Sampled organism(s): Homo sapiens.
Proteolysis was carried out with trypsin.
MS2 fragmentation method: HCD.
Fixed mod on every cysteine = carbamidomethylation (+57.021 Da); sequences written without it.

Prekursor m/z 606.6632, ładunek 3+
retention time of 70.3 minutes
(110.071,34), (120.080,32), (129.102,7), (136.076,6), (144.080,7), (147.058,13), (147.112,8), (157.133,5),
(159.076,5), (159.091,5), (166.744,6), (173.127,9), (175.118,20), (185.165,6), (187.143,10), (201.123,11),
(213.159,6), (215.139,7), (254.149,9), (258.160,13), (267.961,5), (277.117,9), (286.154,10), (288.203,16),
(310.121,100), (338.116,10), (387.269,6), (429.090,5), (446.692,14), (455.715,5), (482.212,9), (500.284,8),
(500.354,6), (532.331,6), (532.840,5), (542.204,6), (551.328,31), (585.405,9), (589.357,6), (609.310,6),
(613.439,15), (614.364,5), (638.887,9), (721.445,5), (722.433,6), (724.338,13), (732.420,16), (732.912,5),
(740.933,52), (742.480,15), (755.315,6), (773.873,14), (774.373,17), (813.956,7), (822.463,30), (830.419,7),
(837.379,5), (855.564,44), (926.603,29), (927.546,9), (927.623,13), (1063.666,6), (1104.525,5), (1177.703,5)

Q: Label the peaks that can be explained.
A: 110.071 (Imm-H), 120.080 (Imm-F), 136.076 (Imm-Y), 147.058 (a1), 175.118 (y1), 185.165 (LV-CO internal), 213.159 (LV internal), 288.203 (y2), 310.121 (a2), 338.116 (b2), 387.269 (y3), 446.692 (b7^2), 482.212 (b8^2), 500.354 (y4), 532.331 (y9^2), 542.204 (b4), 589.357 (y10^2), 613.439 (y5), 638.887 (y11^2), 732.420 (y13-NH3^2), 740.933 (y13^2), 742.480 (y6), 755.315 (b6), 813.956 (y14-NH3^2), 822.463 (y14^2), 855.564 (y7), 926.603 (y8), 1063.666 (y9), 1177.703 (y10)

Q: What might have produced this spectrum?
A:
- [Carbamyl]-MYGFVNHALELLVIR (confidence 99%)

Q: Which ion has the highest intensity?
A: m/z 310.121 corresponds to a2, i.e. the first 2 residues (MY), charge 1+, minus CO.

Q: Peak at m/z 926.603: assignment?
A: At m/z 926.603: y8, corresponding to the last 8 residues (ALELLVIR), charge 1+.